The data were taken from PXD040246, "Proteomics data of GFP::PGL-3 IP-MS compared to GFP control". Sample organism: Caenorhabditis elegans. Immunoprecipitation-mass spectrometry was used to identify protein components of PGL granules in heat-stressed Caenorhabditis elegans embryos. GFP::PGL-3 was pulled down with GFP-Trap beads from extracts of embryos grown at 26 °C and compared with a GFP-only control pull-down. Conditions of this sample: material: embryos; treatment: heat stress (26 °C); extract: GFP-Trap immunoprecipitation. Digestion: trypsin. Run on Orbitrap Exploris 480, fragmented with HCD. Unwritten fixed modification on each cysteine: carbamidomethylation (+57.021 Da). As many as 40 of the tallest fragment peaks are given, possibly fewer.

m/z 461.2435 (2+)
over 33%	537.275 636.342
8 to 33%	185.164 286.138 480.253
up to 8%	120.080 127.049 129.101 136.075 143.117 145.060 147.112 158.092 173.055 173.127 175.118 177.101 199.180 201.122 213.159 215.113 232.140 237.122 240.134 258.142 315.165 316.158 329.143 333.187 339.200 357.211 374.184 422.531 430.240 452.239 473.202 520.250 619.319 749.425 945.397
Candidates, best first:
1. GDIVGFTGR: 0.99
Mods: none; Molecular formula: C40H64N12O13; Calculated mass: 920.4716 Da; Precursor error: +0.9 ppm; Intensity explained: 82%; Protein: Lysine--tRNA ligase (kars-1, Q22099); Measured neutral mass: 920.472 Da; Stretches of unproven order: G1-D2
Fragment ions:
y1	175.118
y2	232.140
y3	333.187
y4	480.253
y5	537.275
y6	636.342
y7	749.425
b2	173.055
b3	286.138
y1-NH3	158.092
y2-NH3	215.113
y3-NH3	316.158
y5-NH3	520.250
y6-NH3	619.319
a2	145.060
a3	258.142
parent-H2O 2+	452.239
int IV-CO	185.164
int IV	213.159
Imm-F	120.080